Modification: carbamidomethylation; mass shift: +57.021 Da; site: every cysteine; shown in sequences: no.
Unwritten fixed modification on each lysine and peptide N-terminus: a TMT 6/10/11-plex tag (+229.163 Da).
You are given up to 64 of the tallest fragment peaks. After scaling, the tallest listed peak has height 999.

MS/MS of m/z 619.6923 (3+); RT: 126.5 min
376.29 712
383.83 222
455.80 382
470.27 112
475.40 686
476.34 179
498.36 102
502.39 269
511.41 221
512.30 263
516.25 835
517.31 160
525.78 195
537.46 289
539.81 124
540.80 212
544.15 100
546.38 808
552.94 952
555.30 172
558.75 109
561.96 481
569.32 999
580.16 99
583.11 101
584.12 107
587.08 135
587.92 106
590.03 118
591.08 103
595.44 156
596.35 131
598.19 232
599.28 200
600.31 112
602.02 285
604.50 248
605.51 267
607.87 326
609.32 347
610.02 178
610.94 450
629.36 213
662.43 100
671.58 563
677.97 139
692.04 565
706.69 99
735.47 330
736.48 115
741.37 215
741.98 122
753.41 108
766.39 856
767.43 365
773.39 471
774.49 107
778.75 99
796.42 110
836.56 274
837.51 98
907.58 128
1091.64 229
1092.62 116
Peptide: NGDLHPSATLFVK (prob. 99%)
Chemical formula: C79[13C]8H139N19[15N]2O23 | Theoretical neutral mass: 1856.0562 Da | Matched intensity: 56% | Bond coverage: 8 of 12 | Source protein: 1-phosphatidylinositol 4,5-bisphosphate phosphodiesterase delta-1 (Plcd1, Q8R3B1) | Protein positions: 739-751 | Organism: Mus musculus
Peak identities: b9-H2O++ (552.94), b5 (766.39), b3 (516.25), y8++ (546.38), y1 (376.29), y2 (475.40), b11++ (692.04), y10++ (671.58), b9++ (561.96), b5 13C (767.43), b10-H2O++ (609.32), y4 (735.47), y5 (836.56), b8-H2O++ (502.39), y8 (1091.64), b5++ (383.83), b8++ (511.41), b12++ (741.37), b4 (629.36), y2 13C (476.34), b3 13C (517.31), y6 (907.58), y8 13C (1092.62), y4 13C (736.48), y5 13C (837.51)

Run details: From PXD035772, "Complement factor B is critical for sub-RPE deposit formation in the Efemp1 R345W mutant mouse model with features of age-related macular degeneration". The sample originates from Mus musculus. Digestion was done with trypsin. Spectra were recorded on Orbitrap Fusion Lumos using CID fragmentation. MS2 resolution: low (0.5 m/z tolerance).